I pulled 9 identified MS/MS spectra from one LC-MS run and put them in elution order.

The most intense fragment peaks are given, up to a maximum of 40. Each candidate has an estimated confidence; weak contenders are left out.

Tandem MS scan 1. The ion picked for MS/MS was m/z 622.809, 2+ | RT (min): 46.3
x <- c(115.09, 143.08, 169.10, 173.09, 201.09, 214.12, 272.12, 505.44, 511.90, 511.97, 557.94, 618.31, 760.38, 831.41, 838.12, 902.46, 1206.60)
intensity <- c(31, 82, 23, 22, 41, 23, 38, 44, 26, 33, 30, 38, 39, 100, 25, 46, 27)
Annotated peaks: 618.31: y6; 760.38: y8 +AA; 831.41: y9 +A; 902.46: y10 +A; 143.08: b2 +AA; 214.12: b3 +A; 115.09: a2; 173.09: AE-CO internal; 201.09: AE internal; 272.12: AAE internal
Peptide call: AAAEAAAAAEEAAK (fairly confident)
Monoisotopic mass: 1243.6044 Da; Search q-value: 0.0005; From protein: Protein kinase domain-containing protein (CHLRE_03g164250v5, A0A2K3DWM0); Stretches of unproven order: A9-K14

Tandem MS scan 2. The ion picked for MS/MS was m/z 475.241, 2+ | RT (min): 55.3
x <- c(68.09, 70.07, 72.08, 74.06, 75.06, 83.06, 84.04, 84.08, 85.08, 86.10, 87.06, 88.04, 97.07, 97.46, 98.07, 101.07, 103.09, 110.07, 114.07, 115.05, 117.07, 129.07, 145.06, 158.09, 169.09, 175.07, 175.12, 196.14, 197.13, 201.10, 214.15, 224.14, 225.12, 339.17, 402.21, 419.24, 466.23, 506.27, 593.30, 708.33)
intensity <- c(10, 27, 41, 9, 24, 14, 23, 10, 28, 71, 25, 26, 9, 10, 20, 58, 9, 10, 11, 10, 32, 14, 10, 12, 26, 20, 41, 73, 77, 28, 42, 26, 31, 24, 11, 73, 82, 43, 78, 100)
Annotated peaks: 175.12: y1 +R; 419.24: y3 +PF; 506.27: y4 +S; 593.30: y5 +S; 708.33: y6 +D; 158.09: y1-NH3; 402.21: y3-NH3; 224.14: b2-H2O; 225.12: b2-NH3; 339.17: b3-H2O; 101.07: a1; 214.15: a2; 466.23: parent-H2O 2+; 175.07: SS internal; 70.07: immonium P; 84.04: immonium Q-NH3; 86.10: immonium L/I; 88.04: immonium D
Peptide call: QLDSSPFR (confident)
Monoisotopic mass: 948.4665 Da; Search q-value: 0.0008; From protein: Proteasome assembly chaperone 2 (CHLRE_09g399589v5, A0A2K3DEW0); Stretches of unproven order: Q1-L2, P6-F7

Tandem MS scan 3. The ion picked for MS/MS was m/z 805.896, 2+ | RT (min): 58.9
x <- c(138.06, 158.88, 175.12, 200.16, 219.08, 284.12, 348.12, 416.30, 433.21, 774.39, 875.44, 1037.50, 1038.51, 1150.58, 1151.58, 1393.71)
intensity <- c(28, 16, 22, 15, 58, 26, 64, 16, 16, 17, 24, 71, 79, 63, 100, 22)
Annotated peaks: 175.12: y1 +R; 416.30: y3 +LK; 1037.50: y8; 1150.58: y9 +L; 219.08: b2 +AM[Oxidation]; 348.12: b3 +E; 284.12: b3-CH4SO; 1038.51: y8 M+1
Peptide call: AM[Oxidation]EILYNNDDLKR (confident)
Monoisotopic mass: 1609.7770 Da; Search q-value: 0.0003; From protein: Carbamoyl phosphate synthase arginine-specific large chain, chloroplastic (CHLRE_08g358580v5, A0A2K3DGA4); Stretches of unproven order: A1-M2, Y6-D10, L11-K12

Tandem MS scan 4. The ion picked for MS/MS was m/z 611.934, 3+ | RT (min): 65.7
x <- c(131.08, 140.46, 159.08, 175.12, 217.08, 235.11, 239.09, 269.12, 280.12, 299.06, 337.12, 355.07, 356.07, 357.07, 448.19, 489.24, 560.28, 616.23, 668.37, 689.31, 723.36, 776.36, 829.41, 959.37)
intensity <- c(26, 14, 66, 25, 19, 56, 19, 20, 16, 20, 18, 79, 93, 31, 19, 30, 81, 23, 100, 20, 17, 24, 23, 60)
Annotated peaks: 175.12: y1 +R; 489.24: y4 +EAN; 560.28: y5 +A; 689.31: y6 +E; 776.36: y7 +S; 616.23: b5; 959.37: b8 +VED; 235.11: a2
Peptide call: DFSEHVEDVSEAEANR (fairly confident)
Monoisotopic mass: 1832.7813 Da; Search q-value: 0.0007; From protein: Uncharacterized protein (CHLRE_10g447300v5, A8HZC5); Stretches of unproven order: D1-H5, V6-D8, E13-N15

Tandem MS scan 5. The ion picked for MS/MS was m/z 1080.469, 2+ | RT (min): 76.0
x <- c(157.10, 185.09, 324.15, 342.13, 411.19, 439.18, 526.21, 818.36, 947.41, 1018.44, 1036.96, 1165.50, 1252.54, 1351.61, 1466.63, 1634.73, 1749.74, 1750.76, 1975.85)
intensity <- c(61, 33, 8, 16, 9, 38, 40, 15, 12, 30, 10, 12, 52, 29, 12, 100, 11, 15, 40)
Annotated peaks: 818.36: y7; 947.41: y8 +E; 1018.44: y9 +A; 1165.50: y10 +F; 1252.54: y11 +S; 1351.61: y12 +V; 1466.63: y13 +D; 1634.73: y15 +PA; 1749.74: y16 +D; 1975.85: y18 +PE; 1036.96: y19 2+ +P; 185.09: b2 +SP; 411.19: b4 +PE; 526.21: b5 +D; 157.10: a2; 324.15: PPE internal; 342.13: PED internal; 439.18: PPED internal
Peptide call: SPPEDPADVSFAEGQEEAER (confident)
Monoisotopic mass: 2158.9291 Da; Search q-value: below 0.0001; From protein: ethanolamine kinase (CHLRE_06g291600v5, A0A2K3DQF6); Stretches of unproven order: P3-E4, P6-A7, G14-R20

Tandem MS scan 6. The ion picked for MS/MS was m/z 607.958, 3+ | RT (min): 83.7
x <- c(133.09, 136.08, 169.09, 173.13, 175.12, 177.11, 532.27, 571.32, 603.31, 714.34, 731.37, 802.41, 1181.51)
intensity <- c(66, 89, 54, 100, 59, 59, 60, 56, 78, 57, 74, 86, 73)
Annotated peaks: 175.12: y1 +R; 532.27: y4 +EVE; 603.31: y5 +A; 731.37: y6 +Q; 802.41: y7 +A; 714.34: y6-NH3; 136.08: immonium Y
Peptide call: AATIDQDYAAAQAEVER (fairly confident)
Monoisotopic mass: 1820.8541 Da; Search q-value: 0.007; From protein: Glucosidase 2 subunit beta (CHLRE_17g725350v5, A0A2K3CQK9); Stretches of unproven order: A1-A10, E14-E16

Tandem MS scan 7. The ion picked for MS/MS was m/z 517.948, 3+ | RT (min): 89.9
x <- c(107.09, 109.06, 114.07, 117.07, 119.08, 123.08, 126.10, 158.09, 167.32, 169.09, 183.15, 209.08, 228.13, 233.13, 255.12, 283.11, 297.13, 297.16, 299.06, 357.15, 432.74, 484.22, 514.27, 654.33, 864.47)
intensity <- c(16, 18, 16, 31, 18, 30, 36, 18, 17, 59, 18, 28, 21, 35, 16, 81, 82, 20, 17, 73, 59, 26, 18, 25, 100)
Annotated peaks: 484.22: y4; 654.33: y6 +GL; 864.47: y8 +PL; 432.74: y8 2+; 514.27: y9 2+ +Y; 228.13: b2 +LN; 158.09: y1-NH3; 297.16: b3-H2O
Peptide call: LNSLPYPLGLHGDR (fairly confident)
Monoisotopic mass: 1550.8205 Da; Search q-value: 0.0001; From protein: Uncharacterized protein (CHLRE_01g038850v5, A0A2K3E781); Stretches of unproven order: L1-N2, S3-P5, P7-L8, G9-L10, H11-R14

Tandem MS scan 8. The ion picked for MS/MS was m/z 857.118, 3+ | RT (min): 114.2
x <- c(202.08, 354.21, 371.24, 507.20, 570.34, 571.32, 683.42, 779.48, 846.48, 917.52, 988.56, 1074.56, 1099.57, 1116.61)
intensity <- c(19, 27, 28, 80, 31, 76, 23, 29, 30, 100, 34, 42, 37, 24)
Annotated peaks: 371.24: y3 +PVR; 570.34: y5 +AQ; 683.42: y6 +L; 846.48: y7 +Y; 917.52: y8 +A; 988.56: y9 +A; 1116.61: y10 +Q; 1099.57: b10; 354.21: y3-NH3
Peptide call: ATFDVLHTLTPEQQAAYLAQPVR (fairly confident)
Monoisotopic mass: 2568.3336 Da; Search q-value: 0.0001; From protein: Uncharacterized protein (CHLRE_03g190200v5, A0A2K3DYB7); Stretches of unproven order: A1-T10, P11-Q13, A19-Q20, P21-R23

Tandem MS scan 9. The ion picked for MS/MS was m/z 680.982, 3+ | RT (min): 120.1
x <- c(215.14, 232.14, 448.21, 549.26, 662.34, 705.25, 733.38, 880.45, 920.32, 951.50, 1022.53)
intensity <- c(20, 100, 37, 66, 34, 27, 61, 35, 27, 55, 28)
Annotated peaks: 232.14: y2 +GR; 448.21: y4 +TD; 549.26: y5 +T; 662.34: y6 +L; 733.38: y7 +A; 880.45: y8 +F; 951.50: y9 +A; 1022.53: y10 +A; 705.25: b6; 215.14: LT internal
Peptide call: NSDSDWSQVAAFALTTDGR (confident)
Monoisotopic mass: 2039.9185 Da; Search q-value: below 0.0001; Stretches of unproven order: N1-W6, S7-V9, T16-D17, G18-R19

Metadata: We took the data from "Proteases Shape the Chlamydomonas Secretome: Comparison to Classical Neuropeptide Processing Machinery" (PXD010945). Sample: Chlamydomonas reinhardtii. Sample conditions: material: soluble secretome of mating gametes; extract: SDS-PAGE gel slice, tryptic digest. Digestion enzyme: trypsin. Analysis was carried out on Orbitrap Fusion.